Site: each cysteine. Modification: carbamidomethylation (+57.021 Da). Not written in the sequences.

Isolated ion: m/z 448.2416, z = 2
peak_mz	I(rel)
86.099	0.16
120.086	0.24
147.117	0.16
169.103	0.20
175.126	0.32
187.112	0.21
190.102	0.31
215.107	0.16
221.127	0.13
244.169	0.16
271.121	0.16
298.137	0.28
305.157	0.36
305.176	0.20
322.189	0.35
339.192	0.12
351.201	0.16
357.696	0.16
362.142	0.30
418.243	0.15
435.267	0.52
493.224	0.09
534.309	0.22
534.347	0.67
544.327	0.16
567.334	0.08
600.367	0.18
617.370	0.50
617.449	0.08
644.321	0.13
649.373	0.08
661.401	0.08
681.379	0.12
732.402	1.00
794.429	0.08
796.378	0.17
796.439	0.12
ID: VDM[Oxidation]VIFR
Posterior probability: 0.98
PTMs: oxidation on M3
Explained intensity: 35%
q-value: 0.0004
Stretches of unproven order: V1-D2, F6-R7
Fragment annotation: 534.347 is y4+; 435.267 is y3+; 305.157 is y2-NH3+; 322.189 is y2+; 362.142 is b3+; 187.112 is a2+; 86.099 is L/I immonium; 215.107 is b2+; 418.243 is y3-NH3+; 681.379 is y5+

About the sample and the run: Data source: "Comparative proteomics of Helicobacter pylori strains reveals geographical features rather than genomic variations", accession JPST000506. Conditions of this sample: organism: Helicobacter pylori. Cleavage enzyme: trypsin.